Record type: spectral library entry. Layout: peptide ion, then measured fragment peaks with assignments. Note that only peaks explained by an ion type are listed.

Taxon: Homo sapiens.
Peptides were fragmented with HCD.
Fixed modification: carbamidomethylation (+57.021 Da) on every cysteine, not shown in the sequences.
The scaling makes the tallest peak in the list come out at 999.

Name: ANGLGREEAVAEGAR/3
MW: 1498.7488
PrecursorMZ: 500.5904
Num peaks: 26
143.1180 127 GL-CO internal
158.0922 86 a2
169.0609 130 b2-NH3
171.1127 113 GL internal
175.1193 197 y1
186.0871 127 b2
243.1082 96 b3
286.1501 42 y3-NH3
303.1772 282 y3
414.2079 32 b8++
432.2208 267 y4
503.2567 704 y5
572.7886 663 y11++
602.3279 185 y6
629.3303 187 y12++
649.3241 35 y13-NH3++
657.8416 999 y13++
673.3619 102 y7
706.3524 109 y14-NH3++
714.8625 215 y14++
810.3763 161 b8-NH3
827.4010 91 b8
881.4135 251 b9-NH3
898.4416 162 b9
931.4431 64 y9
980.4717 41 b10-NH3
Conf.: 99%

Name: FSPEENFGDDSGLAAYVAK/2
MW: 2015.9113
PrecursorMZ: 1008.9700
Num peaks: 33
120.0816 100 immonium F
129.1031 105 y1-H2O
130.0870 44 y1-NH3
136.0763 254 immonium Y
147.1127 214 y1
199.1077 325 PE-CO internal
218.1507 455 y2
227.1033 742 PE internal
235.1082 91 b2
317.2185 390 y3
356.1468 730 PEE internal
443.1807 89 SPEE internal
470.1895 396 PEEN internal
480.2854 560 y4
551.3224 241 y5
590.2455 72 b5
617.2552 276 PEENF internal
622.3560 388 y6
686.2896 76 b6-H2O
704.2845 83 b6
792.4596 112 y8
834.3349 95 b7-NH3
879.4993 349 y9
883.4077 316 y17-NH3++
891.9210 836 y17++
892.4153 999 y17++ isotope
994.5185 259 y10
1109.5309 230 y11
1166.5699 977 y12
1313.6438 494 y13
1427.6775 370 y14
1556.7285 137 y15
1557.7301 217 y15 isotope
Conf.: 99%

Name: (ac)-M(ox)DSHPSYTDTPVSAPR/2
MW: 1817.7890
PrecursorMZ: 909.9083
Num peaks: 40
110.0722 254 immonium H
175.1196 11 y1
190.0539 56 b1
197.1042 31 SH-CO internal
225.0980 55 SH internal
235.1196 37 HP internal
255.1459 40 y2-NH3
272.1728 48 y2
305.0821 26 b2
322.1158 12 DSH-H2O internal
340.1267 13 DSH internal
343.2097 28 y3
364.1193 13 a3
392.1141 39 b3
430.2427 43 y4
437.1797 70 DSHP internal
465.1756 148 b4-CH4SO
501.1780 189 a4
511.1637 157 b4-H2O
529.1740 292 b4
626.3647 96 y6
645.8257 60 y12++
705.3494 91 y13-H2O++
713.2531 15 b6
714.3536 59 y13++
727.4129 264 y7
749.3600 12 y14-NH3++
757.8676 74 y14++
815.3849 32 y15++
842.4426 44 y8
877.9068 516 parent-CH4SO++
900.8981 69 parent-H2O++
901.3997 95 parent-NH3++
943.4869 95 y9
1028.3937 34 b9-CH4SO
1092.3998 65 b9
1106.5531 58 y10
1272.6282 28 y12-H2O
1290.6406 999 y12
1427.7004 14 y13
Conf.: 99%